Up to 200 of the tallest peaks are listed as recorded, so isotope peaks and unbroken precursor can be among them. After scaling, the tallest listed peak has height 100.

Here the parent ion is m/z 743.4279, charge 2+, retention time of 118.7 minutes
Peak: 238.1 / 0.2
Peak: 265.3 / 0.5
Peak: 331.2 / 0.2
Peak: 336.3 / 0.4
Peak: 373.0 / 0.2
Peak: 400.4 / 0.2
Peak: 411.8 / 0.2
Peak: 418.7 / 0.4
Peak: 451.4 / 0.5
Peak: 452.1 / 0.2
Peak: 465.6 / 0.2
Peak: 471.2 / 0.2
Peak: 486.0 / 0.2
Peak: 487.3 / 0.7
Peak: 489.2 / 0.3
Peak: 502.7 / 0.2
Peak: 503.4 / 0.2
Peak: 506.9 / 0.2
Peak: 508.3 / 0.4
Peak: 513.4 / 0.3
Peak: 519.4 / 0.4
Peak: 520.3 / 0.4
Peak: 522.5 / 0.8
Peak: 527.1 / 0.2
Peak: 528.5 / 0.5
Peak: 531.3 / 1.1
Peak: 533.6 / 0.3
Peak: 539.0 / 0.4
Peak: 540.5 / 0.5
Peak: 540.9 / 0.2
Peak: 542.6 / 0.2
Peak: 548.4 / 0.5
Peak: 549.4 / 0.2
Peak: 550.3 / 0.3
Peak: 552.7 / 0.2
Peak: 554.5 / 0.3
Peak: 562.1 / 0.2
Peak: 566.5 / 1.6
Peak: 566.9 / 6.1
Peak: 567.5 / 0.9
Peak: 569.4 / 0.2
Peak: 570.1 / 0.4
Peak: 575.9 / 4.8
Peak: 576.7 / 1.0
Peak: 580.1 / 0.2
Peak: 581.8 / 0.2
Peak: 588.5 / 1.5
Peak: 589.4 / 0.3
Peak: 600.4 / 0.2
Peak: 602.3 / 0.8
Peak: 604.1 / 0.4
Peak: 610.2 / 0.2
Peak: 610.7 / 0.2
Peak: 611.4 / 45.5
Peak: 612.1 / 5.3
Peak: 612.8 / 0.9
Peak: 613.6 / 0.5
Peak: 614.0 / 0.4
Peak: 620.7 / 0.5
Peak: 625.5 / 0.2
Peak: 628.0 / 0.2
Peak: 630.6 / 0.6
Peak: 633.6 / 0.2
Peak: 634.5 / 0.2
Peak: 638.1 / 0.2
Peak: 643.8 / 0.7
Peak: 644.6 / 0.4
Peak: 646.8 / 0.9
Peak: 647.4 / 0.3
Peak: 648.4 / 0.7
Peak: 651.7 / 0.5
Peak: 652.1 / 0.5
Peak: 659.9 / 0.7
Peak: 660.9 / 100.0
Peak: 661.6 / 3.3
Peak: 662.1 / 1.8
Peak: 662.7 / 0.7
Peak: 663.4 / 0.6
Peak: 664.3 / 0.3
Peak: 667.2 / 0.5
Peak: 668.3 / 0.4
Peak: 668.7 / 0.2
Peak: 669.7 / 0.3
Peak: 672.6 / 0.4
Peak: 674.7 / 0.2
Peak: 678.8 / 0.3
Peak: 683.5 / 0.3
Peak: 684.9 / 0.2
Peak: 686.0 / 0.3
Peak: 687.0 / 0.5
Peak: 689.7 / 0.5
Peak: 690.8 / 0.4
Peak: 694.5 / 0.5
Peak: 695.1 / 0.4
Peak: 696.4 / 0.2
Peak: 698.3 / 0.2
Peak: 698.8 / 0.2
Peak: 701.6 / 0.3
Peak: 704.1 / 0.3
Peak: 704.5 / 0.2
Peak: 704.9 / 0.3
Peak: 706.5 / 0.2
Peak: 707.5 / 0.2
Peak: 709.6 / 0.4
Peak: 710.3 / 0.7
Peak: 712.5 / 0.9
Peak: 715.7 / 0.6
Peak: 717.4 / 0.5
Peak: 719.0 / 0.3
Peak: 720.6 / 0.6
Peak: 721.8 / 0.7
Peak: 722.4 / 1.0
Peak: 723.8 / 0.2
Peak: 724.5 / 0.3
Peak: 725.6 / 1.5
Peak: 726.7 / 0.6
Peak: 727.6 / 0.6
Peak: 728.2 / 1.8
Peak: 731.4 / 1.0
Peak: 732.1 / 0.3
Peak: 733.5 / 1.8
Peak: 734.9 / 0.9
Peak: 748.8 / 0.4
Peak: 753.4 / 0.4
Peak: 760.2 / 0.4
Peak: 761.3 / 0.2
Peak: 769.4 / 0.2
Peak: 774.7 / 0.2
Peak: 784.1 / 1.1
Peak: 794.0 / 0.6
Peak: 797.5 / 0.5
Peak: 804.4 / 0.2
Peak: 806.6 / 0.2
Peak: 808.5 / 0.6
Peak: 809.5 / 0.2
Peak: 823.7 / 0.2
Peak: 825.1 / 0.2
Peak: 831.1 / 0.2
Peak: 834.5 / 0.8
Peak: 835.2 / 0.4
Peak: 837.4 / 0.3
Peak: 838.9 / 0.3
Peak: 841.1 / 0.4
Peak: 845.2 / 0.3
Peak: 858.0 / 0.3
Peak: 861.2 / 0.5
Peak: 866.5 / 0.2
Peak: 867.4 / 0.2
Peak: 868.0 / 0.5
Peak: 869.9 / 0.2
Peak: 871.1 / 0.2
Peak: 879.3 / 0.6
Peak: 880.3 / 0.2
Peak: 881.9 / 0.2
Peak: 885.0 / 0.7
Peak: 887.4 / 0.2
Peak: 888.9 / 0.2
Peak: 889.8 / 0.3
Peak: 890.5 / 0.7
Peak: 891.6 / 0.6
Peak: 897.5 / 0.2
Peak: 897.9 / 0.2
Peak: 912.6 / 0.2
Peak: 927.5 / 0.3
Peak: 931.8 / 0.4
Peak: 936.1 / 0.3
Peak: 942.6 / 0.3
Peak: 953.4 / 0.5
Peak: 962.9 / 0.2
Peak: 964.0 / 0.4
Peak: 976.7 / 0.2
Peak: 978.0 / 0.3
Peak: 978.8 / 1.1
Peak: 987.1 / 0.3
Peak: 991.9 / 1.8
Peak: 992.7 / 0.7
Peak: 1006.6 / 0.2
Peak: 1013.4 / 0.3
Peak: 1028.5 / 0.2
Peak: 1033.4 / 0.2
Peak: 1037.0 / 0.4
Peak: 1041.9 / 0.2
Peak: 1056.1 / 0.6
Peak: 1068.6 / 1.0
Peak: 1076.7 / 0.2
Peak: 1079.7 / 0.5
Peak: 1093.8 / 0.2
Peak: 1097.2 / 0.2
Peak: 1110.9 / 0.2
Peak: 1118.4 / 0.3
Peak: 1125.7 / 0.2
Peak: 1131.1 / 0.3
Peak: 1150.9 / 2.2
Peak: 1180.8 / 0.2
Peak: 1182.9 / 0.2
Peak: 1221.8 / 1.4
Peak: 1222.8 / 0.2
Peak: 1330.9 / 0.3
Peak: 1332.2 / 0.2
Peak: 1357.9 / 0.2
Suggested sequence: [TMTpro]-ITTITGSTAAVF [strong]
Modifications: a TMTpro tag on the N-terminus
Molecular formula: C61[13C]7H113N13[15N]2O21
Monoisotopic mass: 1484.8411 Da
Mass error: +0.1 ppm
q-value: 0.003
From protein: Poly(rC)-binding protein 4 (Pcbp4, P57724)
Location: 62-73
Species: Mus musculus
Neutral mass: 1484.841 Da
Peptide ends: one end was not made by the enzyme
Residues the ladder does not order: I1-A9, A10-F12
Matched peaks:
575.9 b9²⁺
1150.9 b9

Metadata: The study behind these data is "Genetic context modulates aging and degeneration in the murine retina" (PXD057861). Sample: Mus musculus. Sample details: material: retina; mixed conditions: nine mouse strains at 4, 12 and 18 months, both sexes, plus pooled carrier channel. The peptides result from digestion with trypsin. Acquired on Orbitrap Eclipse with CID. Fragment tolerance: 0.5 m/z.